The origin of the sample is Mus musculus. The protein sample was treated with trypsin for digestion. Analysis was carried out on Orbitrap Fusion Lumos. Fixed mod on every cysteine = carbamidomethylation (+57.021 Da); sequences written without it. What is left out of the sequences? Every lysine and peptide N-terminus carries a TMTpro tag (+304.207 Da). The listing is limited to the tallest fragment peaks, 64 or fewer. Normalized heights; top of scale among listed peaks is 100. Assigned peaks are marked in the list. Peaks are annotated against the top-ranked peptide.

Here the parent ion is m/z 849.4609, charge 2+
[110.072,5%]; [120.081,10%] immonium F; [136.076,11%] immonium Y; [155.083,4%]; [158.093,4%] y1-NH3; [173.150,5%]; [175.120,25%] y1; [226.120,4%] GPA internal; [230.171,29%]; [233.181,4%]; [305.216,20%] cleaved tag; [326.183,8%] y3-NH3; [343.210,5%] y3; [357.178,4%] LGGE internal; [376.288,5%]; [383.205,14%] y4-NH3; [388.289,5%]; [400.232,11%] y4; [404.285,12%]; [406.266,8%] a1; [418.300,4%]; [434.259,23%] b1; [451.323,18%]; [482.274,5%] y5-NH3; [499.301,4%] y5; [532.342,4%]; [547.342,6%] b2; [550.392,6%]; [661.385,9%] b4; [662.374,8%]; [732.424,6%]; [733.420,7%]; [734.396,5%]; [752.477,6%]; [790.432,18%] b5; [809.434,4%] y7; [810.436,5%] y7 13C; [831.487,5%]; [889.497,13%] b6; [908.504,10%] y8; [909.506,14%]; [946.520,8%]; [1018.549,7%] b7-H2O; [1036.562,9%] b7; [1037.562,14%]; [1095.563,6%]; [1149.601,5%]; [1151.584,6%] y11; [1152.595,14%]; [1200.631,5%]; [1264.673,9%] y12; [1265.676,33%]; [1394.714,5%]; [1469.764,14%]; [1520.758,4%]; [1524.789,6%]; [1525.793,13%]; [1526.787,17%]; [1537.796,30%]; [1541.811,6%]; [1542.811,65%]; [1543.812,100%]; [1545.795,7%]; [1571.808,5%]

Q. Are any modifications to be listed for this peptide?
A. Negative.

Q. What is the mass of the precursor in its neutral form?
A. Take the m/z, subtract 1.00728, multiply what remains by 2, and you get 1696.907 Da.

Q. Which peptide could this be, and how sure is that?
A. {"ELGGEVFYVGPAR": 0.90}

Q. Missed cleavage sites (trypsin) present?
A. No, none.

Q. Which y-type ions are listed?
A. y1, y3, y4, y5, y7, y8, y11 and y12.

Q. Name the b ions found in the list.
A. b1, b2, b4, b5, b6 and b7.